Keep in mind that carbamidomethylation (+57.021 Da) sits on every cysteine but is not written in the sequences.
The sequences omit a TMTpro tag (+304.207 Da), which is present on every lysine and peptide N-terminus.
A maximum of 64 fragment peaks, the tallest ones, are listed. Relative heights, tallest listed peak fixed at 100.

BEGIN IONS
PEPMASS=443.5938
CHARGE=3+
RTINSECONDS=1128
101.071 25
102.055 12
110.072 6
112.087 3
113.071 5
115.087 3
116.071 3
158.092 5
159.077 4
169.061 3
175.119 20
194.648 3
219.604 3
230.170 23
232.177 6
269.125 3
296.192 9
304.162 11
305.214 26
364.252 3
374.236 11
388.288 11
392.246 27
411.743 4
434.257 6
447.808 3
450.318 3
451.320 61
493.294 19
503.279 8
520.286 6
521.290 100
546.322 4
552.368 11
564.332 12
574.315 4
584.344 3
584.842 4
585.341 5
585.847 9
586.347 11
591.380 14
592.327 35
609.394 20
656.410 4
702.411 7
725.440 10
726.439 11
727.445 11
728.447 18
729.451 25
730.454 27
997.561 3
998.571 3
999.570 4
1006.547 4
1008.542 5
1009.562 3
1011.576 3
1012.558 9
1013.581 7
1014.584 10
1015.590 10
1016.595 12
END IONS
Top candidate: SEAQGTK
How sure: very high
Mods: only the fixed ones
Chemical formula: C44[13C]14H99N11[15N]4O19
Intensity explained: 52%
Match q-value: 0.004
Order not fixed by the main ion series: none
Fragment matches: 521.290 -> b(2), 451.320 -> y(1), 592.327 -> b(3), 392.246 -> b(1), 305.214 -> whole tag, 101.071 -> imm. Q, 609.394 -> y(3), 493.294 -> a(2), 591.380 -> y(3)-H2O, 564.332 -> a(3), 102.055 -> imm. E, 552.368 -> y(2), 296.192 -> y(3)-H2O++, 503.279 -> b(2)-H2O, 574.315 -> b(3)-H2O, 159.077 -> internal GT, 364.252 -> a(1)

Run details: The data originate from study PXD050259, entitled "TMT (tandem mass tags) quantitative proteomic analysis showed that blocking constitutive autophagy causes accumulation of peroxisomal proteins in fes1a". Organism: Arabidopsis thaliana. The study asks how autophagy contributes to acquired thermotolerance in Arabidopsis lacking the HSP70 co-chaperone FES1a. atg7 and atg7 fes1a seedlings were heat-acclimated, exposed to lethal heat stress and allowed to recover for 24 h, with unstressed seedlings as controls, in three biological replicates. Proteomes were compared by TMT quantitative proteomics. The sample: material: seedlings; medium: MS solid medium. Digested with trypsin. Mass spectrometer Q Exactive HF, fragmentation HCD.